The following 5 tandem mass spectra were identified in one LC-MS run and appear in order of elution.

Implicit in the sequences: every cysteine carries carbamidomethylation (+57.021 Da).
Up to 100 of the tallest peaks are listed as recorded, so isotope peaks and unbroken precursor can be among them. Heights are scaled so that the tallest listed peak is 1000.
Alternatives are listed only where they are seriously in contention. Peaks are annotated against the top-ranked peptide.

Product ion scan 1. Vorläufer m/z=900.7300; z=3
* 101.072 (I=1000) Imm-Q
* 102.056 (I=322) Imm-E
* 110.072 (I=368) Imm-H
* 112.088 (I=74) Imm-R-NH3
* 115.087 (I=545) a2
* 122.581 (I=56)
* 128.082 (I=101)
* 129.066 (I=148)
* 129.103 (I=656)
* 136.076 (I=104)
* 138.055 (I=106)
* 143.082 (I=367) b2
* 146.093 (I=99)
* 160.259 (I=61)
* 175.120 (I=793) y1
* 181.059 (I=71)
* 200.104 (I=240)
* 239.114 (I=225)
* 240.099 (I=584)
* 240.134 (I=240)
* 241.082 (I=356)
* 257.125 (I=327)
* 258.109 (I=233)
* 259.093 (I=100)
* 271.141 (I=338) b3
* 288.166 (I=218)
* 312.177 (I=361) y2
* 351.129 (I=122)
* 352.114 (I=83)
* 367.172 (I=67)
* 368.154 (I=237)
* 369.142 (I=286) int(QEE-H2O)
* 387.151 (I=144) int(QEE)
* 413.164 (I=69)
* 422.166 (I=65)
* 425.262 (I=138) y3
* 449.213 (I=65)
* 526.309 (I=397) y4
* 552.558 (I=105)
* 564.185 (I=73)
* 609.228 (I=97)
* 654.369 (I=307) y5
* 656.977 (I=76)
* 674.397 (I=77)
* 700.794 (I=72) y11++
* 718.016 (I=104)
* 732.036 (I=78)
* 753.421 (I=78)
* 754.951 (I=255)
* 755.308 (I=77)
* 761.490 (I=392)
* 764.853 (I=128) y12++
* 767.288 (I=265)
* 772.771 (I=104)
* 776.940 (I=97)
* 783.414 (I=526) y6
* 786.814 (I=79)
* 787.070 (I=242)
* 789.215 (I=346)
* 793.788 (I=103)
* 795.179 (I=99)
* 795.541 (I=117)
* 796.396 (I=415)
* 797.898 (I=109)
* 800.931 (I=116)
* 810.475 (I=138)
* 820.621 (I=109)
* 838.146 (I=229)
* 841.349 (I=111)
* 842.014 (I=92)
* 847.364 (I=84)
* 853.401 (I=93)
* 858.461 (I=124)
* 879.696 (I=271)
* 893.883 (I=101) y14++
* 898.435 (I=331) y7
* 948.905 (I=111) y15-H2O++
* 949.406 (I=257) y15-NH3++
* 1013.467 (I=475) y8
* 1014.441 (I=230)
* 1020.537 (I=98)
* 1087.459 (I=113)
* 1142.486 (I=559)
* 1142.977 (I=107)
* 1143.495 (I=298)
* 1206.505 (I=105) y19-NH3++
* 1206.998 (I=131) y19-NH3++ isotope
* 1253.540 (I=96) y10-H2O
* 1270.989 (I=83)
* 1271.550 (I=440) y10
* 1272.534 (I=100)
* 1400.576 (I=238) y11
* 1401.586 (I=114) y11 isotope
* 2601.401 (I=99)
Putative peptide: AAQQQEEQEEKEEEDDEQTLHR selected as M+1 (90%)
Elemental formula: C107H167N33O49

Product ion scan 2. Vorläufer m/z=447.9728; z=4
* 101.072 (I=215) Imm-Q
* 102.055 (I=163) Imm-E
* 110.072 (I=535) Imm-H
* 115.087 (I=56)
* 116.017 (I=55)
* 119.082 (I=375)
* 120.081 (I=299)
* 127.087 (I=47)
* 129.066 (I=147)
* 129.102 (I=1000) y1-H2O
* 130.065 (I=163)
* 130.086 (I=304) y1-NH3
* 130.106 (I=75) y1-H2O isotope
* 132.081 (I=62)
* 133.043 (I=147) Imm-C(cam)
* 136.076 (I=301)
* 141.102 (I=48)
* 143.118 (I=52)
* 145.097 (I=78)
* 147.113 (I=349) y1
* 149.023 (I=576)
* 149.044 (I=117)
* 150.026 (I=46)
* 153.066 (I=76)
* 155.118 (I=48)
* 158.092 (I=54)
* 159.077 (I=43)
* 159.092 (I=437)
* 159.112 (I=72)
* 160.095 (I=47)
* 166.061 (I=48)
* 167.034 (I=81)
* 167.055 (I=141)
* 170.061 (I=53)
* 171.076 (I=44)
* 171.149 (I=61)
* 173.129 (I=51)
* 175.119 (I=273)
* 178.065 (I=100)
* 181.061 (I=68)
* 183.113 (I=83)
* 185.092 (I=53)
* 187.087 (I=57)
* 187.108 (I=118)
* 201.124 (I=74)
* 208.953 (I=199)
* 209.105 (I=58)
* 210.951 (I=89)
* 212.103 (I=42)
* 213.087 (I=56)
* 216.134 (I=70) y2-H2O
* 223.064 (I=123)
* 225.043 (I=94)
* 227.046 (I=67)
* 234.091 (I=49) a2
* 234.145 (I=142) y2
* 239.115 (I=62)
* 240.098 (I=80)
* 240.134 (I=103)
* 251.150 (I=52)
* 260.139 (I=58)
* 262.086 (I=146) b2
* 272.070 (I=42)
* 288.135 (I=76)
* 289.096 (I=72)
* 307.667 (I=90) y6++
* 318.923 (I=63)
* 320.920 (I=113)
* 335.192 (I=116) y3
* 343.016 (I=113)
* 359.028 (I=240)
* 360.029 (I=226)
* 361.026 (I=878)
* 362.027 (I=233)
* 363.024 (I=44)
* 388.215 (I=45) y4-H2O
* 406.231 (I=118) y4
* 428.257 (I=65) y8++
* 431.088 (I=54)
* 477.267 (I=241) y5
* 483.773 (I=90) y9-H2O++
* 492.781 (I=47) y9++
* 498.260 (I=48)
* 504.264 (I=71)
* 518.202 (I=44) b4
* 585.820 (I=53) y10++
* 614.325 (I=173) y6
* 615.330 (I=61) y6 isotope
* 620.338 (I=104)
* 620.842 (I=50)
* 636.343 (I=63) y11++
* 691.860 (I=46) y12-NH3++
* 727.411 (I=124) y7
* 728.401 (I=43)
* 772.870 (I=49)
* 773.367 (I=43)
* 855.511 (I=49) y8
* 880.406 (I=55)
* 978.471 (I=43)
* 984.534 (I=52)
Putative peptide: TCQQTWEKLHAATSK (99%)
Elemental formula: C76H121N23O25S

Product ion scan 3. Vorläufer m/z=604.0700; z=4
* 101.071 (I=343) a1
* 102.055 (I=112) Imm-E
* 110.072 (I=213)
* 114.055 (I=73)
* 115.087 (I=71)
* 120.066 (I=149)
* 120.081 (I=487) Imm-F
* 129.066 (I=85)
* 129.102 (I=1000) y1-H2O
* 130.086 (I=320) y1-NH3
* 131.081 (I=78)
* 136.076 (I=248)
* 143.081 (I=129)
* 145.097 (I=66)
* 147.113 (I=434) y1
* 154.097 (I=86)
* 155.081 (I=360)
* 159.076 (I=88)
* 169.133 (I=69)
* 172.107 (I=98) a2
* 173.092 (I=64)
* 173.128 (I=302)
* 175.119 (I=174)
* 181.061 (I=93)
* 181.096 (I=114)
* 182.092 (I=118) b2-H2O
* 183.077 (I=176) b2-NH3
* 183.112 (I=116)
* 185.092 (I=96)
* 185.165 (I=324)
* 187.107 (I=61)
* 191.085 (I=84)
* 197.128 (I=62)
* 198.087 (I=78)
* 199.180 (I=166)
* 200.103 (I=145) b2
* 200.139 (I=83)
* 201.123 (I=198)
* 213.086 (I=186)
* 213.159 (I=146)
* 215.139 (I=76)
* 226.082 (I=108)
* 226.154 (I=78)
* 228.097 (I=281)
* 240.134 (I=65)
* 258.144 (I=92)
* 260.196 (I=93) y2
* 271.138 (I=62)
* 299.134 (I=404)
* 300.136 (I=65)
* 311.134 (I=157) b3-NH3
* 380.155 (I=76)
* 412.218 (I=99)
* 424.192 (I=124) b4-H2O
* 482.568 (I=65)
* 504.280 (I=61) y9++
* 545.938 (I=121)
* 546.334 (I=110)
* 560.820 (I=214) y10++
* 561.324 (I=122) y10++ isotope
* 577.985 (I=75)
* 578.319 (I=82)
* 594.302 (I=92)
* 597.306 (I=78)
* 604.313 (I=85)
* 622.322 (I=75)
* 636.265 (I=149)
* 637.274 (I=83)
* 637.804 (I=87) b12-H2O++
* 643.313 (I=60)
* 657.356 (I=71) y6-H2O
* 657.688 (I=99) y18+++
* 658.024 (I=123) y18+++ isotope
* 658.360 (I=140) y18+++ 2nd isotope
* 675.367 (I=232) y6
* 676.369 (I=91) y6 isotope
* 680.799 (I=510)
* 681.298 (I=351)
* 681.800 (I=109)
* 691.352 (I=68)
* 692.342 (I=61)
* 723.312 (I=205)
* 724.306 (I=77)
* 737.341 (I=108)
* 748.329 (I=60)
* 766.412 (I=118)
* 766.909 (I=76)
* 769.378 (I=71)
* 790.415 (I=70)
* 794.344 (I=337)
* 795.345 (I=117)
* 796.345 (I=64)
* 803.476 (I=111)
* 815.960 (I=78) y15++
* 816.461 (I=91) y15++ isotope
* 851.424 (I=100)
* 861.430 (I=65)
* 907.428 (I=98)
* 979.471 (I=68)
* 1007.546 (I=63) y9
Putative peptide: QAQNPDQGPKLDLGFKEGQTIK selected as M+1 (90%)
Elemental formula: C105H170N30O35

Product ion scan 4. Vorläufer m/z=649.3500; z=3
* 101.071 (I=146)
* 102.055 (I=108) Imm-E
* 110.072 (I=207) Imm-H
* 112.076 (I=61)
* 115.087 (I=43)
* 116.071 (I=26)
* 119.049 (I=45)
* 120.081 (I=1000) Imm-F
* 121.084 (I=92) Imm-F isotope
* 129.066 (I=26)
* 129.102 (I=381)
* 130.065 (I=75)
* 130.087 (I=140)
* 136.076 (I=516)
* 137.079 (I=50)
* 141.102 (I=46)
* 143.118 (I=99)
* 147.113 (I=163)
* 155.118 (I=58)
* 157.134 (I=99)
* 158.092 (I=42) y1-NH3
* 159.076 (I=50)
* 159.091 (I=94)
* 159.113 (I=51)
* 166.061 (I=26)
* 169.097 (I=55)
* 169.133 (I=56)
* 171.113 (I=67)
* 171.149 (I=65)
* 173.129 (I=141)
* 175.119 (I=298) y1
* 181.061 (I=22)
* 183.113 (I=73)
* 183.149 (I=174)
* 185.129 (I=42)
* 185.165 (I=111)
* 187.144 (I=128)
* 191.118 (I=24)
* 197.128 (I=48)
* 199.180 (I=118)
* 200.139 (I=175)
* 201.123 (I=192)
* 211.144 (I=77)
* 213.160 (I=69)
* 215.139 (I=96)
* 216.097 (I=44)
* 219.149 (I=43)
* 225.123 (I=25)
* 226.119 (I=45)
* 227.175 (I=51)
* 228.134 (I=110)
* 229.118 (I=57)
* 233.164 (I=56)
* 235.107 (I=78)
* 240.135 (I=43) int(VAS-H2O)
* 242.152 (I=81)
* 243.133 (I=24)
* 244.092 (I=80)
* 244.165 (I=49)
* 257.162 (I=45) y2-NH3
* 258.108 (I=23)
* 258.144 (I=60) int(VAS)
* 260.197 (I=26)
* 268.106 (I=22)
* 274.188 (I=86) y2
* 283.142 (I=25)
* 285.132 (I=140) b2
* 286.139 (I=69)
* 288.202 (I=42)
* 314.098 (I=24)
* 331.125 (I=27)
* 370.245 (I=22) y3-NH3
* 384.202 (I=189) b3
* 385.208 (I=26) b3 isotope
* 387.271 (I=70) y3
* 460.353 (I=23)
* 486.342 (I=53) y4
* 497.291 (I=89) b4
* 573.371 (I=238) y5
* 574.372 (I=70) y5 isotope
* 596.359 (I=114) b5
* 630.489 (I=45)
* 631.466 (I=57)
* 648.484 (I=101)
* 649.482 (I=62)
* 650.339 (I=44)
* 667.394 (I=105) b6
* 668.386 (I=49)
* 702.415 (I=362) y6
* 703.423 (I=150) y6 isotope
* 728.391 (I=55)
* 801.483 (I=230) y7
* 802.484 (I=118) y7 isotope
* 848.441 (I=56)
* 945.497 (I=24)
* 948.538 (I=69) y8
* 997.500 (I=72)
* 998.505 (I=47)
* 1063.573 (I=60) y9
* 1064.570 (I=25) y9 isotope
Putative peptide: FHVLVASQ[Deamidated]DFVESVLVR (85%); or FHVLVASQDFVESVLVR selected as M+1 (10%)
Elemental formula: C90H140N22O26

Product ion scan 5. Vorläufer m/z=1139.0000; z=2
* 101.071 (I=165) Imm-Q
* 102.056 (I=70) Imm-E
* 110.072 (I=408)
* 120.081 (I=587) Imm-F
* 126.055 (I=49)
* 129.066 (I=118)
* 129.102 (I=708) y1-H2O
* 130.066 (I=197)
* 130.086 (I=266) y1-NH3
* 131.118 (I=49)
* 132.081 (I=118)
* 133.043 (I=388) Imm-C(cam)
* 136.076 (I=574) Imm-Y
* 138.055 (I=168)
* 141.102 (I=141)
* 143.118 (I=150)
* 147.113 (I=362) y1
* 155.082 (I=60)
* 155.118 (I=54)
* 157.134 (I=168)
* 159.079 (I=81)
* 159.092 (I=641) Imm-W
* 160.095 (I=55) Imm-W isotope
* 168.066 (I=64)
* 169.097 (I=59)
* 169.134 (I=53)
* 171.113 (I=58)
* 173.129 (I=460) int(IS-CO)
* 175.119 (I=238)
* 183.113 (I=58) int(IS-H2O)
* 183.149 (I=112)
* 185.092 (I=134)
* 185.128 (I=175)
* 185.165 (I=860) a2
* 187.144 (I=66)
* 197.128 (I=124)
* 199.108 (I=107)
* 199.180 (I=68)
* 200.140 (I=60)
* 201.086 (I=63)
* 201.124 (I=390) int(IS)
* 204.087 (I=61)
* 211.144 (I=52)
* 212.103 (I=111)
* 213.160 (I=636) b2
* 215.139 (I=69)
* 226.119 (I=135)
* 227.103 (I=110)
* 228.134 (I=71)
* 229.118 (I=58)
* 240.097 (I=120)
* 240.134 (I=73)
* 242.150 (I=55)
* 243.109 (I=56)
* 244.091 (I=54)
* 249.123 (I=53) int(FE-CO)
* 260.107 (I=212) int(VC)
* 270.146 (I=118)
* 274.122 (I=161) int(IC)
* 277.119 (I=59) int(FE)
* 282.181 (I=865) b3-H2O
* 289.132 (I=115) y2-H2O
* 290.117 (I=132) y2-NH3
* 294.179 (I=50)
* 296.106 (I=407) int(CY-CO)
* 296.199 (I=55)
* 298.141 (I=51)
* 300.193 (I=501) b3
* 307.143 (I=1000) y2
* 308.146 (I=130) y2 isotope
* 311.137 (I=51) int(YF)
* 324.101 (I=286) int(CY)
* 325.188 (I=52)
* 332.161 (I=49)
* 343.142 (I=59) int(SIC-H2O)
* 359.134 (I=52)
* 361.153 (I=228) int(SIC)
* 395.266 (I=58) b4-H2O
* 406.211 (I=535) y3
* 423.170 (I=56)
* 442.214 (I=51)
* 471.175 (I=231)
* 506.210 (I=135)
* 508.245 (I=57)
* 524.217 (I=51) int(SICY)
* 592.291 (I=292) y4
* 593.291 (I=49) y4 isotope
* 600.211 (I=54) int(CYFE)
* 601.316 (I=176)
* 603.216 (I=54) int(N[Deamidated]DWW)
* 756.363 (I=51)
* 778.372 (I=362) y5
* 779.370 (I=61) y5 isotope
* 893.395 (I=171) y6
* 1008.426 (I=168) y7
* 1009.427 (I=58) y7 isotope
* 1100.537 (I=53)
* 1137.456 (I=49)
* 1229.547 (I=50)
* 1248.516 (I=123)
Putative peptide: VISICYFEQEN[Deamidated]DWWVCK (98%)
Elemental formula: C104H145N23O31S2

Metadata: In terms of species, the sample is from Homo sapiens. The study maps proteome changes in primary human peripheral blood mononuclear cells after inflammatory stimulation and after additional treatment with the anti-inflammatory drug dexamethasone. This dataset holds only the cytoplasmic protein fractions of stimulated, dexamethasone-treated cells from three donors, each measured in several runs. Experimental condition: material: peripheral blood mononuclear cells; treatment: inflammatory stimulation plus dexamethasone; extract: cytoplasmic proteins. Protease used: trypsin. Fragmentation: HCD.